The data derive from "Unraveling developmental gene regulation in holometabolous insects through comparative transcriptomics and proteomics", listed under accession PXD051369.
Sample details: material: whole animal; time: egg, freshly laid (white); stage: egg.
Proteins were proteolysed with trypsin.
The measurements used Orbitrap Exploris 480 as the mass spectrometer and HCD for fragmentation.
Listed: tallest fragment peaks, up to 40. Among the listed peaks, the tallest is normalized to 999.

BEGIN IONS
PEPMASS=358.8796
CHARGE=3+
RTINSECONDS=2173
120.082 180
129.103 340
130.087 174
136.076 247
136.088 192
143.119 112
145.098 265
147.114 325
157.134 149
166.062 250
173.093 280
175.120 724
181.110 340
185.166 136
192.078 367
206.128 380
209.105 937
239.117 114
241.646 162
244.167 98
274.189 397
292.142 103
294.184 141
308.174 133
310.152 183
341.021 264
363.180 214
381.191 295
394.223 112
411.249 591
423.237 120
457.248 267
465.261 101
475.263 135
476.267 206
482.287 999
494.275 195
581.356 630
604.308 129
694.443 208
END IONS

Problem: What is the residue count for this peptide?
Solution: Its length is 10 residues.

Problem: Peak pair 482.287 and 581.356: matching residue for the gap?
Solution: The gap comes to 99.069. The residue that fits is valine (V), residue mass 99.068.

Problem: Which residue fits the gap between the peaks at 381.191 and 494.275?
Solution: The spacing comes out at 113.084. That corresponds to leucine or isoleucine (L/I), residue mass 113.084.

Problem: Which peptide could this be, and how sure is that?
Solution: AHTAIVAHVR
How sure: 99%

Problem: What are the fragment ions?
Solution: 175.120 y1 +R, 274.189 y2 +V, 411.249 y3 +H, 206.128 y3²⁺, 482.287 y4 +A, 241.646 y4²⁺, 581.356 y5 +V, 694.443 y6 +I, 209.105 b2 +AH, 310.152 b3 +T, 381.191 b4 +A, 494.275 b5 +I, 394.223 y3-NH3, 465.261 y4-NH3, 292.142 b3-H2O, 363.180 b4-H2O, 476.267 b5-H2O, 181.110 a2, 145.098 internal TA-CO, 173.093 internal TA, 239.117 internal HT, 308.174 internal VAH, 423.237 internal HTAI